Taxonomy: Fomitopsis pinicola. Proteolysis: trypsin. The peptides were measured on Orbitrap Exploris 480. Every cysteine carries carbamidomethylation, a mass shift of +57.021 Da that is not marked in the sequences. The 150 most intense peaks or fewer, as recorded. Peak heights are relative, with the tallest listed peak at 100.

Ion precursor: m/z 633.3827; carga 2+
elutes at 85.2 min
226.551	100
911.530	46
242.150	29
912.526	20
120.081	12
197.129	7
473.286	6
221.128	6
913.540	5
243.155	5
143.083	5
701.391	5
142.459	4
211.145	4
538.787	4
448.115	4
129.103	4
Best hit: AAVIPLLDLGQR
Confidence in the match: good, 90%
Formula: C57H100N16O16 | Monoisotopic mass: 1264.7503 Da | Precursor error: +0.4 ppm | Matched intensity: 43% | Cleavages seen: 5 of 11 | Residues whose order the peaks leave open: P5-L6, L7-D8, L9-R12
Interpreted peaks:
143.083,b_2
242.150,b_3
243.155,b_3+i
473.286,y_4
701.391,y_6
911.530,y_8
912.526,y_8+i